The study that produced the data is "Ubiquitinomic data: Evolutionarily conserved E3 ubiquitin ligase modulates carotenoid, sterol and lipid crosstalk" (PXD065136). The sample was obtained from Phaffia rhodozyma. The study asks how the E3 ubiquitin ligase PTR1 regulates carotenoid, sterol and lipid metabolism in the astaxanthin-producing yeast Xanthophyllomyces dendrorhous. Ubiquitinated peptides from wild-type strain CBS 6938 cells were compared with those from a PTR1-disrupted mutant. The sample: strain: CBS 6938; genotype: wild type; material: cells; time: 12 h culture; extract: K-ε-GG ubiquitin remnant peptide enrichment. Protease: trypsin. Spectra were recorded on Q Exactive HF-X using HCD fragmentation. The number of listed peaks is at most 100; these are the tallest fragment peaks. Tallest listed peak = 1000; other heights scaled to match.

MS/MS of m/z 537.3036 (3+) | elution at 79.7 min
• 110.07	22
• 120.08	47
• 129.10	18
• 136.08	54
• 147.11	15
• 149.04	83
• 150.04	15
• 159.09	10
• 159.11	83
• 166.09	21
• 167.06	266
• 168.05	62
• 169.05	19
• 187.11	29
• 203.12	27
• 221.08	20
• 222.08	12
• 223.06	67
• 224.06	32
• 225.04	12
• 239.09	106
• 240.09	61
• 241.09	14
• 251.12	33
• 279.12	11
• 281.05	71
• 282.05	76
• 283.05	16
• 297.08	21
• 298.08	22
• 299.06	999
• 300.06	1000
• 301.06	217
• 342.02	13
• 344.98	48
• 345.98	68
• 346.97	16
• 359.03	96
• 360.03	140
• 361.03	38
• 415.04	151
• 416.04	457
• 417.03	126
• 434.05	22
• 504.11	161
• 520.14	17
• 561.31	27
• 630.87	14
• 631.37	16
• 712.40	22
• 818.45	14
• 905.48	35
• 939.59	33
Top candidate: SVYPSHPLVLDLAAK
Estimated confidence: 0.90
Modifications: none
Formula: C75H120N18O21
Mass error: +0.9 ppm
Explained intensity: 6%
Bond coverage: 4 of 14
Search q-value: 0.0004
Neutral mass: 1608.889 Da
Assigned peaks: a2 at 159.11; imm. Y at 136.08; y9 at 939.59; b2 at 187.11; y13^2+ at 712.40; imm. H at 110.07; y1-H2O at 129.10; y12^2+ iso1 at 631.37; y1 at 147.11; y12^2+ at 630.87